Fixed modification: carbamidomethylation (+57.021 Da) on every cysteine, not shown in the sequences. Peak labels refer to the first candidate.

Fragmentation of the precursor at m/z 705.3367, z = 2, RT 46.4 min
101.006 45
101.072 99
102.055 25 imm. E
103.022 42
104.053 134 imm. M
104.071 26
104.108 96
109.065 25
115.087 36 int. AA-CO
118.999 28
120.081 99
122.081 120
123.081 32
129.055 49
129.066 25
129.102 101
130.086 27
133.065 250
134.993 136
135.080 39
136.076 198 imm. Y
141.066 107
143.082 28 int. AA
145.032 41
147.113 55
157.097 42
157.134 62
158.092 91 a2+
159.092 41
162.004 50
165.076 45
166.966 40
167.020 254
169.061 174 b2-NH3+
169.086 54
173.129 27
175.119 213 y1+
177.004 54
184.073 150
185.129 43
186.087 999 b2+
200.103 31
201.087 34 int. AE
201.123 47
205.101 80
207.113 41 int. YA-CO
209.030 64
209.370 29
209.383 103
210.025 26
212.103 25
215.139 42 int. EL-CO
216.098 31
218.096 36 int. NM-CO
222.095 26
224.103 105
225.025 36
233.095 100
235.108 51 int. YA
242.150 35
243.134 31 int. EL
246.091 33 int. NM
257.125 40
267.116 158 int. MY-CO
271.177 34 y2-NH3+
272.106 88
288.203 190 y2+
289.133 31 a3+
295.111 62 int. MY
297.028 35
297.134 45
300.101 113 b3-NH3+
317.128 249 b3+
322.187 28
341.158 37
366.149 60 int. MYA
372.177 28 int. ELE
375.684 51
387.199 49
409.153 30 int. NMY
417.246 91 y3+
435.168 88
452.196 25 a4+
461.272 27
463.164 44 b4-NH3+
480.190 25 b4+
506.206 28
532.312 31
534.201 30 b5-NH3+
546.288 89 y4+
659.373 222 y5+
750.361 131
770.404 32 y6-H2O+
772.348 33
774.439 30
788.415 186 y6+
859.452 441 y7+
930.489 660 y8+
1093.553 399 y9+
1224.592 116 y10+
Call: ANMYAAELEELR
Confidence in the match: very likely
Mods: none; Monoisotopic mass: 1408.6657 Da; Precursor mass error: -4.8 ppm; Matched intensity: 59%; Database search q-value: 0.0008; Observed mass: 1408.659 Da; Stretches of unproven order: A1-N2
Looks chimeric with: ALQGDTDALQAANAELASQVK (3+, m/z 705.36): 147.113 y1+, 185.129 b2+, 461.272 y4+, 532.312 y5+, 772.348 b8+, 774.439 y7+

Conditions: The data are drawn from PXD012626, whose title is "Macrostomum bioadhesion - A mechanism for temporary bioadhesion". Organism of origin: Macrostomum lignano. Peptides were generated by digestion with trypsin. MS/MS on Q Exactive, fragmentation by HCD.